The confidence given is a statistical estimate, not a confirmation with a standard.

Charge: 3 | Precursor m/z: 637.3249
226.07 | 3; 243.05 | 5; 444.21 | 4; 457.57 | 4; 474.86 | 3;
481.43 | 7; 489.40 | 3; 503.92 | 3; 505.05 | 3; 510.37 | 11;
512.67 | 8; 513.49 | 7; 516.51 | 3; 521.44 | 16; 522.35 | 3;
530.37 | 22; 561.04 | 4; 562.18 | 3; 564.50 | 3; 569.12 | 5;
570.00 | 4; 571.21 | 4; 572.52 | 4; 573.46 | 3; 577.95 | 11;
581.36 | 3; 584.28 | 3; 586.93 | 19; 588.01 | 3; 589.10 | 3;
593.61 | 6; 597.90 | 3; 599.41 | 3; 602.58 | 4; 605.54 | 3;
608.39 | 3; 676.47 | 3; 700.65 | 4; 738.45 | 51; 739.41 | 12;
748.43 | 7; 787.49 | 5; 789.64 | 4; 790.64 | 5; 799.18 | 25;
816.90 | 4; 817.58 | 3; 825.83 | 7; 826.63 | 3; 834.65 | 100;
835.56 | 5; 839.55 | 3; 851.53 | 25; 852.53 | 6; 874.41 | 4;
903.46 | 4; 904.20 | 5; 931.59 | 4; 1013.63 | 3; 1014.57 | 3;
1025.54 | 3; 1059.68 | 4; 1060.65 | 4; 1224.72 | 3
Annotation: 510.37 [y4]; 738.45 [y6 +LD]; 851.53 [y7 +I]; 1224.72 [y11]; 748.43 [y13^2+ +RN[+0.9840]]; 799.18 [y14^2+ +T]; 834.65 [y15^2+ +A]; 243.05 [b2 +NQ]; 571.21 [b5 +ATR]; 787.49 [b7 +N[+0.9840]T]; 874.41 [b8 +S]; 931.59 [b9 +G]; 1059.68 [b10 +Q]; 530.37 [b10^2+]; 586.93 [b11^2+ +I]; 226.07 [b2-NH3]; 521.44 [b10-H2O^2+]; 577.95 [b11-H2O^2+]; 739.41 [y6 isotope]; 852.53 [y7 isotope]
Candidates:
1. NQATRN[+0.9840]TSGQILDYISK (very high)
Mods: deamidation on N6; Calculated mass: 1908.9541 Da; Precursor error: -0.7 ppm; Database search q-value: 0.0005; Observed mass: 1908.953 Da

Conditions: Species in the dataset: Mesomycoplasma hyopneumoniae 232 and Mycoplasma feriruminatoris. Conditions of this sample: strain: 232; material: cells; medium: Hayflick medium without glucose with 0.5% sodium pyruvate; time: 48 h growth. Proteins were subjected to digestion with trypsin. Instrument = LTQ Orbitrap Velos; fragmentation = CID. The fragment scans are low resolution (about ±0.5 m/z).